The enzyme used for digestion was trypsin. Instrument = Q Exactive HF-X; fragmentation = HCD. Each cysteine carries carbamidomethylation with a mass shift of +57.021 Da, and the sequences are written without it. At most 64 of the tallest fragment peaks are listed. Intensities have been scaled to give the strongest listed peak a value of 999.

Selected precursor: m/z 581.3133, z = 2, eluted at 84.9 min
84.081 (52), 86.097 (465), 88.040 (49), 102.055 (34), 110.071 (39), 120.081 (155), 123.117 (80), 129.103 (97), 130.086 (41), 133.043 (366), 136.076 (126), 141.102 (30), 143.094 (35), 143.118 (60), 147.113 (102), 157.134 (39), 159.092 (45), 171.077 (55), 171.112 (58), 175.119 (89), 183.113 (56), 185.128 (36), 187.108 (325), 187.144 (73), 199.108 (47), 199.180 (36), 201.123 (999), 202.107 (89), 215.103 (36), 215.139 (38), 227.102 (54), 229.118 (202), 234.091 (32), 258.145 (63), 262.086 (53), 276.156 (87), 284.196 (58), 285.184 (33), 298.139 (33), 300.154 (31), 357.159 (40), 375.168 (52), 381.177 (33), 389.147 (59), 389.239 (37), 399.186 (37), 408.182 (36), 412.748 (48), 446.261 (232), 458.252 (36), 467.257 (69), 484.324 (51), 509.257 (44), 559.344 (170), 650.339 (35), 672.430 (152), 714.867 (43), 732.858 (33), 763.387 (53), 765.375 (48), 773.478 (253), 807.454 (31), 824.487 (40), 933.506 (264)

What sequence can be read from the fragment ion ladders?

The neutral mass of the precursor (m/z 581.3133, 2+) is 1160.612 Da.

y series | from C-terminus | start H2O + H+ (19.018):
y1 147.113: +128.095 = K
y2 276.156: +129.043 = E
y3 389.239: +113.083 = L/I
y4 446.261: +57.022 = G
y5 559.344: +113.083 = L/I
y6 672.430: +113.086 = L/I
y7 773.478: +101.048 = T
y8 933.506: +160.028 = C(+57.02)
Intact peptide (MH+) less the final y ion: 228.11 = a mass that would fit D + L/I, or E + V

Reading from the N-terminal end, the b series starts at a proton (1.007):
b2 229.118: +228.111 = a mass that would fit D + L/I, or E + V, or M + P
b3 389.147: +160.029 = C(+57.02)

Putting the steps together: <gap 228.111>CTLLGLEK. This is not a full sequence. Read L as L or I.

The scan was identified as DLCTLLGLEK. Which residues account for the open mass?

- DL: calculated 228.111, observed 228.111
Whole peptide: calculated 1160.611 Da, measured 1160.612.

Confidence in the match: 0.99
What each peak is: 84.081 is imm. K-17; 86.097 is imm. L/I; 88.040 is a1; 102.055 is imm. E; 129.103 is y1-18; 130.086 is y1-17; 133.043 is imm. C(cam); 143.118 is internal LG-28; 147.113 is y1; 171.112 is internal LG; 187.144 is internal TL-28; 201.123 is a2; 215.139 is internal TL; 229.118 is b2; 234.091 is internal CT-28; 258.145 is y2-18; 262.086 is internal CT; 276.156 is y2; 284.196 is internal LLG; 300.154 is internal GLE; 357.159 is internal LCT-18; 375.168 is internal LCT; 389.147 is b3; 389.239 is y3; 446.261 is y4; 458.252 is y8-18^2+; 467.257 is y8^2+; 559.344 is y5; 672.430 is y6; 773.478 is y7; 933.506 is y8